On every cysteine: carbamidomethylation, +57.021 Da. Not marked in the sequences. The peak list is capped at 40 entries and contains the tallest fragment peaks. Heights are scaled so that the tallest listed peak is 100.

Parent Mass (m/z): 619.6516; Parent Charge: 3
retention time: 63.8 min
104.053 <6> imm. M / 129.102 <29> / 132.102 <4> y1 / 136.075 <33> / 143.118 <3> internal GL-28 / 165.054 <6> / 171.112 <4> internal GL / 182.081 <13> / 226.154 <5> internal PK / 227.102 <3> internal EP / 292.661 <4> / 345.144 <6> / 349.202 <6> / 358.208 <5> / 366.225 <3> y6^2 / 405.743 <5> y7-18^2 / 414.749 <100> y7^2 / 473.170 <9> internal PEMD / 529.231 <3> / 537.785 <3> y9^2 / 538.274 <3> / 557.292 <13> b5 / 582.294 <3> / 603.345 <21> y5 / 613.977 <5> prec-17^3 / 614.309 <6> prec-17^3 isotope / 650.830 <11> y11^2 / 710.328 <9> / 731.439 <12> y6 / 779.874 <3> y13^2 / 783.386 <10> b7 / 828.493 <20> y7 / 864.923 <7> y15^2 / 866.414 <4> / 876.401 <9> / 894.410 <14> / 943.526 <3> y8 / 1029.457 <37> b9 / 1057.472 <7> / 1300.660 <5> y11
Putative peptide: KGLEEPEMDPKSRDLL (0.99)
Mods: none; Calculated mass: 1855.9350 Da; Matched intensity: 66%; Bonds covered: 9 of 15; Precursor neutral mass: 1855.933 Da; Peptide ends: one end was not made by the enzyme; Order not shown by the fragments: G2-L3, P6-E7, S12-L15

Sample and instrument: Origin (species): Homo sapiens. Cleaved with chymotrypsin. How were the spectra acquired? On Q Exactive Plus, using HCD.